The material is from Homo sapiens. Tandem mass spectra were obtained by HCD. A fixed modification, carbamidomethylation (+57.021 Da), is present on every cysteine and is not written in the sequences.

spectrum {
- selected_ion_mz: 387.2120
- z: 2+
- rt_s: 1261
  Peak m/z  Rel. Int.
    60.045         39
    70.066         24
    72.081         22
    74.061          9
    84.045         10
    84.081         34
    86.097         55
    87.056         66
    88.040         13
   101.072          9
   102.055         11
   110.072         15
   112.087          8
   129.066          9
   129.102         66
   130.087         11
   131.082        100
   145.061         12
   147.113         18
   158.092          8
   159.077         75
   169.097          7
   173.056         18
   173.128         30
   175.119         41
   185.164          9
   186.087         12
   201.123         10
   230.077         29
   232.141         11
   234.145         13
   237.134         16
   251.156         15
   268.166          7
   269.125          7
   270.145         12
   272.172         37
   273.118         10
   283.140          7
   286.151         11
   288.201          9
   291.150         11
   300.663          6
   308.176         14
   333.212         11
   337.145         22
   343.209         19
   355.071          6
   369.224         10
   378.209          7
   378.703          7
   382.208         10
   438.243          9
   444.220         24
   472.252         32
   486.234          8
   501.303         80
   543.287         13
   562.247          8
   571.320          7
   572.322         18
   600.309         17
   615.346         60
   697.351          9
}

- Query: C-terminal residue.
  Lysine (K)

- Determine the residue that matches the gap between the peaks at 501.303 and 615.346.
  For a gap of 114.043, the match is asparagine (N), with residue mass 114.043.

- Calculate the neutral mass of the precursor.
  The value is 772.409 Da, the product of (m/z − 1.00728) and 2.

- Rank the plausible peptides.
    SANPAVSK | very likely

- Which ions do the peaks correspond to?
  a1	60.045
imm. P	70.066
imm. V	72.081
imm. K-NH3	84.081
imm. N	87.056
y1-H2O	129.102
y1-NH3	130.087
a2	131.082
y1	147.113
b2	159.077
y2	234.145
y5++	251.156
int. PAV	268.166
b3	273.118
int. ANP	283.140
y6++	308.176
y3	333.212
p-H2O++	378.209
p-NH3++	378.703
int. NPAV	382.208
y5	501.303
y6	615.346

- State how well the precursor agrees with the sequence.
  Expected m/z 387.2112; deviation +2.0 ppm.

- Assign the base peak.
  m/z: 131.082 | Ion: a2 | Description: the first 2 residues (SA), charge 1+, minus CO

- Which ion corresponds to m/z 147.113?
  The peak at m/z 147.113 is assigned to y1, which represents the last residue (K), charge 1+.